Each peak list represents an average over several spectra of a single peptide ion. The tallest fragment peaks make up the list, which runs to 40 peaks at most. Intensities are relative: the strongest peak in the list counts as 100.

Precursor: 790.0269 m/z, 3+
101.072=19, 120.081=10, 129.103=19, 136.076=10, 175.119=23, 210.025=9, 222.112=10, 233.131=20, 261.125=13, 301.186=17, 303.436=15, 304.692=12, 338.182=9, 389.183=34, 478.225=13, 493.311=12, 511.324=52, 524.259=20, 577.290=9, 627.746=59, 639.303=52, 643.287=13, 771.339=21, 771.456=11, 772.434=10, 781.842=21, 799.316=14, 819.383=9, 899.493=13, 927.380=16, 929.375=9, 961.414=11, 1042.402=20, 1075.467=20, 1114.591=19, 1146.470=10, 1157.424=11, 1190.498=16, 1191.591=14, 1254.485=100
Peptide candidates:
  KATPLPYQSQPDDQC[+57.0215]DWYR: 0.99
Mods: carbamidomethylation on C15
Elemental formula: C104H150N28O34S
Calculated monoisotopic mass: 2367.0590 Da
Ion assignments:
- y1, 175.119
- y2, 338.182
- y3, 524.259
- y5, 799.316
- y6, 927.380
- y7, 1042.402
- y8, 1157.424
- y9, 1254.485
- y9 2+, 627.746
- y14 2+, 929.375
- b3, 301.186
- b5, 511.324
- b6 2+, 304.692
- b8, 899.493
- b10, 1114.591
- b5-H2O, 493.311
- int. PY-CO, 233.131
- int. PY, 261.125
- int. PYQ, 389.183
- immonium Q, 101.072
- immonium Y, 136.076

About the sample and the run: organism=Escherichia coli. Ion dissociation was performed by HCD.